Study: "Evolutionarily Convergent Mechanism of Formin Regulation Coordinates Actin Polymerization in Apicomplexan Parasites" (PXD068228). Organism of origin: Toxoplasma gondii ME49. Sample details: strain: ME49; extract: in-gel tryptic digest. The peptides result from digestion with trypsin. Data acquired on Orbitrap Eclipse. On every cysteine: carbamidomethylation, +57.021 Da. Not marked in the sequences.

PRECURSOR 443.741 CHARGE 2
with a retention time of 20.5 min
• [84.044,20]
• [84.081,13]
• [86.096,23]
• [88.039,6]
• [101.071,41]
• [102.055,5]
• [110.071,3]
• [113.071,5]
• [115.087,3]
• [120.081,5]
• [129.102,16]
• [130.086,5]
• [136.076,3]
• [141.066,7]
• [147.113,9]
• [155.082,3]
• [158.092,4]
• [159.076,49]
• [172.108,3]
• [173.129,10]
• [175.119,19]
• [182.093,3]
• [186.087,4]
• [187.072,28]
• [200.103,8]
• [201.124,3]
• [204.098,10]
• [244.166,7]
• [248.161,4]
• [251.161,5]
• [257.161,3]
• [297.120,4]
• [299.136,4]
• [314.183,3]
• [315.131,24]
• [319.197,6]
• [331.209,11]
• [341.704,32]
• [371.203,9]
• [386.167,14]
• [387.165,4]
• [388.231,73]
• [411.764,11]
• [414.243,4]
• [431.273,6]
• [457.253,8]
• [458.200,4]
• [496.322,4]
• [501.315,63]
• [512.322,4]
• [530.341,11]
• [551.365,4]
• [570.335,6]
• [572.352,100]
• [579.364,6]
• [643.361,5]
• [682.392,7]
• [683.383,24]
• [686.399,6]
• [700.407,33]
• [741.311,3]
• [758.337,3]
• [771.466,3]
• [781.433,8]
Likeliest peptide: DAQALGGVR
Conf.: near certain
Other contenders: none in contention
Theoretical neutral mass: 885.4668 Da; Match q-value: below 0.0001; From protein: Rab11b (TGME49_320480, A0A125YTY7); Order not shown by the fragments: D1-A2, G7-V8
What each peak is:
  175.12 y1
  331.21 y3
  388.23 y4
  501.32 y5
  251.16 y5^2
  572.35 y6
  700.41 y7
  187.07 b2
  315.13 b3
  386.17 b4
  158.09 y1-NH3
  257.16 y2-NH3
  314.18 y3-NH3
  371.20 y4-NH3
  683.38 y7-NH3
  297.12 b3-H2O
  88.04 a1
  159.08 a2
  172.11 internal-AQ-CO
  200.10 internal-AQ
  84.04 Q-NH3 immonium
  86.10 L/I immonium
  101.07 Q immonium